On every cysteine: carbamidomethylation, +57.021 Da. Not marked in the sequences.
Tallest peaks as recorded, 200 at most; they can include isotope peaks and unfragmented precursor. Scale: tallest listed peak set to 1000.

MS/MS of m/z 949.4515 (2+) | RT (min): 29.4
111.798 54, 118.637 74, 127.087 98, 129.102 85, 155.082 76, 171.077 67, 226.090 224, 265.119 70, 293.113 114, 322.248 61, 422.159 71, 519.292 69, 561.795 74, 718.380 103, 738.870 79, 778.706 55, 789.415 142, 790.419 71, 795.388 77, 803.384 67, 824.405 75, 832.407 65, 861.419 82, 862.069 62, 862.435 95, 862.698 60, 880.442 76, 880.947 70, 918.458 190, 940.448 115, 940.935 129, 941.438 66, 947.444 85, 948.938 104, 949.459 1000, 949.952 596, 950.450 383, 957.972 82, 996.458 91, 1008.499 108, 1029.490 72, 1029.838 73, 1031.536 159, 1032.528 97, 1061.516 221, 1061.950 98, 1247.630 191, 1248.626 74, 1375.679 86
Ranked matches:
  YEETQSELEAAQKESR 99%
Modified residues: none
Chemical formula: C78H124N22O33
Monoisotopic mass: 1896.8701 Da
Bonds covered: 9 of 15
From protein: Myosin-4-like (LOC110075059, A0ABM5FM93)
Residues: 1463-1478
Taxon: Pogona vitticeps
Order not shown by the fragments: Y1-E2, S6-E7, A11-Q12, K13-R16
Explained peaks: a2 265.119, b2 293.113, b3 422.159, y4 519.292, y6 718.380, y13++ 738.870, y7 789.415, y7 isotope 790.419, y14++ 803.384, y8 918.458, parent-H2O++ 940.448, parent-NH3++ 940.935, parent-NH3++ isotope 941.438, y9 1031.536, y11 1247.630, y11 isotope 1248.626, y12 1375.679

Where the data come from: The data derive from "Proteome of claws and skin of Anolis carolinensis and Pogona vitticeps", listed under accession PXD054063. Species in the dataset: Anolis carolinensis and Pogona vitticeps. Sample conditions: material: back skin. Peptides were generated by digestion with trypsin. Instrument: Orbitrap Exploris 480 (fragmentation by HCD).